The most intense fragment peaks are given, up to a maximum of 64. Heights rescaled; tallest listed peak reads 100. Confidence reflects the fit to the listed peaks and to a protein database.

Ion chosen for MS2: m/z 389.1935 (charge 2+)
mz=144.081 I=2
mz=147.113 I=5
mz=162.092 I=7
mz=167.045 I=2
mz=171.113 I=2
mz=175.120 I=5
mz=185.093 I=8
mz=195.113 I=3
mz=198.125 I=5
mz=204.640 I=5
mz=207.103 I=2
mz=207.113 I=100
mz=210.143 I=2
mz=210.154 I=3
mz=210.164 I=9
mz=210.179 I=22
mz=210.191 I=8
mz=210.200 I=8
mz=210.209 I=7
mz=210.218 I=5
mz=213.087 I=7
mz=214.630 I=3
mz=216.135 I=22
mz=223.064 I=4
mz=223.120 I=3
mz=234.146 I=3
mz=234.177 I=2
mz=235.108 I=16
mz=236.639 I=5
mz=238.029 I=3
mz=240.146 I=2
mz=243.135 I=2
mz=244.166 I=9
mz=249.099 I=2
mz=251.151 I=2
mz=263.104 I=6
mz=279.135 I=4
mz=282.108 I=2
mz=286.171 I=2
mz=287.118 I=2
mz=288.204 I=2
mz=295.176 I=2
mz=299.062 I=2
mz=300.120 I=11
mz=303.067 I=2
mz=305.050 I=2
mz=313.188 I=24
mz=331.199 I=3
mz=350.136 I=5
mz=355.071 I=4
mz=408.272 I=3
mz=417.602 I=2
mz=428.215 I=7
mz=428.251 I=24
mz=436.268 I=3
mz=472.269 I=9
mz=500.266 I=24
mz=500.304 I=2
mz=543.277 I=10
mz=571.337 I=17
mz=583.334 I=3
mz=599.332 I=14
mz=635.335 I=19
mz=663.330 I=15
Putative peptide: SFDPSKP
Probability: 80%
Neutral mass: 776.372 Da
Fragment ions:
mz=144.081 I=2 id=none
mz=147.113 I=5 id=none
mz=162.092 I=7 id=none
mz=167.045 I=2 id=none
mz=171.113 I=2 id=none
mz=175.120 I=5 id=none
mz=185.093 I=8 id=none
mz=195.113 I=3 id=none
mz=198.125 I=5 id=none
mz=204.640 I=5 id=none
mz=207.103 I=2 id=none
mz=207.113 I=100 id=a2+
mz=210.143 I=2 id=none
mz=210.154 I=3 id=none
mz=210.164 I=9 id=none
mz=210.179 I=22 id=none
mz=210.191 I=8 id=none
mz=210.200 I=8 id=none
mz=210.209 I=7 id=none
mz=210.218 I=5 id=none
mz=213.087 I=7 id=none
mz=214.630 I=3 id=y4++
mz=216.135 I=22 id=none
mz=223.064 I=4 id=none
mz=223.120 I=3 id=none
mz=234.146 I=3 id=none
mz=234.177 I=2 id=none
mz=235.108 I=16 id=b2+
mz=236.639 I=5 id=none
mz=238.029 I=3 id=none
mz=240.146 I=2 id=none
mz=243.135 I=2 id=none
mz=244.166 I=9 id=y2+
mz=249.099 I=2 id=none
mz=251.151 I=2 id=none
mz=263.104 I=6 id=none
mz=279.135 I=4 id=none
mz=282.108 I=2 id=DPS-H2O internal
mz=286.171 I=2 id=none
mz=287.118 I=2 id=none
mz=288.204 I=2 id=none
mz=295.176 I=2 id=none
mz=299.062 I=2 id=none
mz=300.120 I=11 id=DPS internal
mz=303.067 I=2 id=none
mz=305.050 I=2 id=none
mz=313.188 I=24 id=y3-H2O+
mz=331.199 I=3 id=y3+
mz=350.136 I=5 id=b3+
mz=355.071 I=4 id=none
mz=408.272 I=3 id=none
mz=417.602 I=2 id=none
mz=428.215 I=7 id=DPSK internal
mz=428.251 I=24 id=y4+
mz=436.268 I=3 id=none
mz=472.269 I=9 id=none
mz=500.266 I=24 id=none
mz=500.304 I=2 id=none
mz=543.277 I=10 id=y5+
mz=571.337 I=17 id=none
mz=583.334 I=3 id=none
mz=599.332 I=14 id=none
mz=635.335 I=19 id=none
mz=663.330 I=15 id=none

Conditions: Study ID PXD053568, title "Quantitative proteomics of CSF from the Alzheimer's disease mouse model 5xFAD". This one is from Mus musculus. enzyme=trypsin. Fragment spectra were generated by HCD and measured on Q Exactive HF.